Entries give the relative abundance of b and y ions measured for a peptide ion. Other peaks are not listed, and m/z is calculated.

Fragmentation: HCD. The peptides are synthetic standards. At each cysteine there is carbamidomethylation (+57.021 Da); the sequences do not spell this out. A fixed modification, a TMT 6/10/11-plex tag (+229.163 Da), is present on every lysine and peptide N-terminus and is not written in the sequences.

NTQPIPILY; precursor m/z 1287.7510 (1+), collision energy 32
295.165 / 4 (y(2));
344.213 / 10 (b(1));
445.261 / 20 (b(2));
505.302 / 12 (y(4));
573.319 / 100 (b(3));
670.372 / 34 (b(4));
715.439 / 3 (y(6));
783.456 / 91 (b(5));
880.509 / 4 (b(6));
993.593 / 17 (b(7));
1106.677 / 12 (b(8))

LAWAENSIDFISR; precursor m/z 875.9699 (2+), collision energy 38
175.119 / 32 (y(1));
262.151 / 11 (y(2));
343.254 / 71 (b(1));
375.235 / 6 (y(3));
414.291 / 62 (b(2));
522.303 / 100 (y(4));
600.371 / 27 (b(3));
637.330 / 7 (y(5));
671.408 / 22 (b(4));
750.414 / 3 (y(6));
800.450 / 20 (b(5));
837.446 / 5 (y(7));
914.493 / 8 (b(6));
951.489 / 13 (y(8));
1001.525 / 10 (b(7));
1080.532 / 6 (y(9));
1114.609 / 2 (b(8));
1151.569 / 13 (y(10));
1229.636 / 16 (b(9));
1337.648 / 11 (y(11));
1376.705 / 3 (b(10));
1408.686 / 15 (y(12))

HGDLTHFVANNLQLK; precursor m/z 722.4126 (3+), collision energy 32
367.229 / 4 (b(1));
376.276 / 56 (y(1));
377.208 / 1 (b(5)(2+));
445.738 / 100 (b(6)(2+));
489.360 / 49 (y(2));
519.272 / 92 (b(7)(2+));
539.278 / 17 (b(3));
568.806 / 47 (b(8)(2+));
604.325 / 31 (b(9)(2+));
617.418 / 45 (y(3));
652.362 / 8 (b(4));
661.346 / 25 (b(10)(2+));
706.914 / 4 (y(10)(2+));
718.368 / 35 (b(11)(2+));
730.502 / 26 (y(4));
753.409 / 35 (b(5));
774.910 / 21 (b(12)(2+));
838.939 / 14 (b(13)(2+));
844.545 / 18 (y(5));
890.468 / 19 (b(6));
895.481 / 8 (b(14)(2+));
958.588 / 27 (y(6));
1029.625 / 40 (y(7));
1037.537 / 6 (b(7));
1128.694 / 17 (y(8));
1136.605 / 5 (b(8));
1207.642 / 4 (b(9));
1275.762 / 6 (y(9))

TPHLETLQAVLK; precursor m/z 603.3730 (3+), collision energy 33
283.168 / 42 (b(3)(2+));
331.218 / 8 (b(1));
339.710 / 26 (b(4)(2+));
376.276 / 57 (y(1));
404.232 / 72 (b(5)(2+));
454.756 / 100 (b(6)(2+));
489.360 / 96 (y(2));
511.298 / 26 (b(7)(2+));
565.330 / 32 (b(3));
575.327 / 75 (b(8)(2+));
588.428 / 59 (y(3));
610.845 / 53 (b(9)(2+));
659.465 / 64 (y(4));
660.380 / 3 (b(10)(2+));
678.414 / 9 (b(4));
787.524 / 32 (y(5));
807.456 / 9 (b(5));
900.608 / 7 (y(6));
908.504 / 5 (b(6));
1001.656 / 4 (y(7));
1021.588 / 5 (b(7));
1130.698 / 1 (y(8))

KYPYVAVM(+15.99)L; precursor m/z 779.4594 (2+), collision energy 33
279.137 / 20 (y(2));
378.206 / 4 (y(3));
449.243 / 1 (y(4));
505.807 / 20 (b(4)(2+));
555.342 / 43 (b(5)(2+));
587.428 / 8 (b(1));
590.860 / 100 (b(6)(2+));
640.394 / 66 (b(7)(2+));
713.912 / 16 (b(8)(2+));
750.491 / 7 (b(2));
1010.608 / 4 (b(4));
1109.676 / 7 (b(5));
1180.713 / 9 (b(6));
1279.781 / 5 (b(7))

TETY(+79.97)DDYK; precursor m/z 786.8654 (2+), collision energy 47
331.218 / 100 (b(1));
376.276 / 85 (y(1));
460.260 / 88 (b(2));
539.339 / 99 (y(2));
561.308 / 27 (b(3));
654.366 / 24 (y(3));
769.393 / 10 (y(4));
919.365 / 16 (b(5));
1034.392 / 10 (b(6))

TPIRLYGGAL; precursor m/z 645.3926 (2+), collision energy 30
132.102 / 11 (y(1));
203.139 / 10 (y(2));
260.160 / 4 (y(3));
317.182 / 4 (y(4));
331.218 / 100 (b(1));
405.774 / 10 (b(5)(2+));
480.245 / 3 (y(5));
487.305 / 13 (b(6)(2+));
515.816 / 7 (b(7)(2+));
541.355 / 6 (b(3));
544.327 / 12 (b(8)(2+));
579.845 / 44 (b(9)(2+));
959.567 / 98 (y(9));
1087.646 / 6 (b(8));
1158.683 / 4 (b(9))

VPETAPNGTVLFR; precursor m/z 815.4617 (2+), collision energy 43
175.119 / 45 (y(1));
322.187 / 10 (y(2));
329.239 / 100 (b(1));
426.291 / 3 (b(2));
435.271 / 10 (y(3));
534.340 / 8 (y(4));
555.334 / 14 (b(3));
635.388 / 4 (y(5));
656.382 / 14 (b(4));
692.409 / 11 (y(6));
727.419 / 27 (b(5));
806.452 / 4 (y(7));
903.505 / 32 (y(8));
938.514 / 2 (b(7));
974.542 / 12 (y(9));
1075.589 / 19 (y(10));
1096.584 / 3 (b(9));
1204.632 / 6 (y(11));
1301.685 / 62 (y(12))

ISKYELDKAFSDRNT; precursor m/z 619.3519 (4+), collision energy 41
120.066 / 9 (y(1));
234.108 / 8 (y(2));
343.254 / 47 (b(1));
390.210 / 92 (y(3));
394.276 / 29 (b(3)(2+));
430.286 / 18 (b(2));
475.807 / 16 (b(4)(2+));
505.237 / 7 (y(4));
540.329 / 63 (b(5)(2+));
555.678 / 36 (b(8)(3+));
579.357 / 44 (b(9)(3+));
584.320 / 76 (y(8)(2+));
592.269 / 15 (y(5));
596.871 / 16 (b(6)(2+));
628.380 / 26 (b(10)(3+));
654.384 / 100 (b(7)(2+));
657.390 / 15 (b(11)(3+));
682.374 / 7 (y(13)(3+));
695.733 / 68 (b(12)(3+));
698.375 / 14 (y(10)(2+));
711.384 / 12 (y(14)(3+));
762.896 / 7 (y(11)(2+));
810.374 / 22 (y(7));
844.428 / 8 (y(12)(2+));
1167.632 / 7 (y(8))

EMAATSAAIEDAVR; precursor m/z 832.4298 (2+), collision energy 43
175.119 / 83 (y(1));
274.187 / 7 (y(2));
345.224 / 100 (y(3));
359.213 / 78 (b(1));
460.251 / 21 (y(4));
490.253 / 40 (b(2));
561.290 / 36 (b(3));
589.294 / 3 (y(5));
632.328 / 26 (b(4));
702.378 / 2 (y(6));
733.375 / 13 (b(5));
773.415 / 3 (y(7));
820.407 / 11 (b(6));
844.452 / 3 (y(8));
891.444 / 12 (b(7));
931.484 / 3 (y(9));
962.481 / 13 (b(8));
1032.532 / 3 (y(10));
1075.566 / 1 (b(9));
1103.569 / 3 (y(11));
1174.606 / 3 (y(12));
1305.647 / 3 (y(13))